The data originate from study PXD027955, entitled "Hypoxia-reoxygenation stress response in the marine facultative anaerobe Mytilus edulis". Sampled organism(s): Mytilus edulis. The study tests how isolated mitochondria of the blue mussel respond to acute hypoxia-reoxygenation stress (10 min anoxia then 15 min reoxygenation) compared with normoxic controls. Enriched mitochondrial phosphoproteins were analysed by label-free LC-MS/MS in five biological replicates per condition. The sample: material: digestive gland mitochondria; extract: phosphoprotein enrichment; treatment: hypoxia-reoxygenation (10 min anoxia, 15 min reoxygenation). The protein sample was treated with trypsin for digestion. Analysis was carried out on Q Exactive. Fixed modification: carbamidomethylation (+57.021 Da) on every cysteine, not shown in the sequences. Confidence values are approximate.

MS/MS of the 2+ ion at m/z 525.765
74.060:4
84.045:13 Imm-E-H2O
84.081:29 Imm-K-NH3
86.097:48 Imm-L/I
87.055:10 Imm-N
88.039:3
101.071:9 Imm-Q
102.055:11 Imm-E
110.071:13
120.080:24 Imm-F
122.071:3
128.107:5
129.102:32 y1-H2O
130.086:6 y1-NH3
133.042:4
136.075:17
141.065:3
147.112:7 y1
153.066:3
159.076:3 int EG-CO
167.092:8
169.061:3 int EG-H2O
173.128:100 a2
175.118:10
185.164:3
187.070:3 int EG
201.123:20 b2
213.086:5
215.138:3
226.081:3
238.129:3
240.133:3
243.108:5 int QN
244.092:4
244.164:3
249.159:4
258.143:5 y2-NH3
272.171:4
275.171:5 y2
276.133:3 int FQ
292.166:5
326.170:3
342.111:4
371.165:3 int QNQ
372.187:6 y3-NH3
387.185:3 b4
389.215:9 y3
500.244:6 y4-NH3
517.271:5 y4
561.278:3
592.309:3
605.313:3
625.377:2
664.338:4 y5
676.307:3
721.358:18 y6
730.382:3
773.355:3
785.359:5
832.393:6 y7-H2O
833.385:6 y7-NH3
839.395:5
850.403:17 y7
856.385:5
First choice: SLEGFQNQK [99%]
Modified residues: none | Molecular formula: C45H71N13O16 | Cleavages seen: 7 of 8 | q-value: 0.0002 | Order not fixed by the main ion series: S1-L2